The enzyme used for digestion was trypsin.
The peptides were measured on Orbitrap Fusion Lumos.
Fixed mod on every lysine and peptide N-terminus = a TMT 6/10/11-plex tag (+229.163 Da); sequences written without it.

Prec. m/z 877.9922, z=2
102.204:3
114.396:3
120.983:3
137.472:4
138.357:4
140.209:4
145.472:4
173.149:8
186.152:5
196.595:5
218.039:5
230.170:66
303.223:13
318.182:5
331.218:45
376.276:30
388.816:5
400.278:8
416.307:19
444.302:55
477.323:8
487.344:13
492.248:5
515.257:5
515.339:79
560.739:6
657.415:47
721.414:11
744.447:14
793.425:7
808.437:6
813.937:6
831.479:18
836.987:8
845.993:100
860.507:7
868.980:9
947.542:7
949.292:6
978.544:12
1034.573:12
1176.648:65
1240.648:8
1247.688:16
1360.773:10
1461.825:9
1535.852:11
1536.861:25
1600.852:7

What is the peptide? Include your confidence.
TLAPTFSSPM[+15.9949]TK, confident

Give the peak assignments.
376.28  y1
477.32  y2
721.41  y4
808.44  y5
1240.65  y9
331.22  b1
444.30  b2
515.34  b3
860.51  b6
947.54  b7
1034.57  b8
657.42  y4-CH4SO
744.45  y5-CH4SO
831.48  y6-CH4SO
978.54  y7-CH4SO
1176.65  y9-CH4SO
1247.69  y10-CH4SO
1360.77  y11-CH4SO
303.22  a1
416.31  a2
487.34  a3
845.99  parent-CH4SO(2+)
868.98  parent-H2O(2+)
230.17  intact tag

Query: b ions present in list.
b1, b2, b3, b6, b7 and b8.

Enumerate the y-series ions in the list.
y1, y2, y4, y5 and y9.

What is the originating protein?
Interferon-induced, double-stranded RNA-activated protein kinase (EIF2AK2, A0A8C0TR41), residues 238 to 249.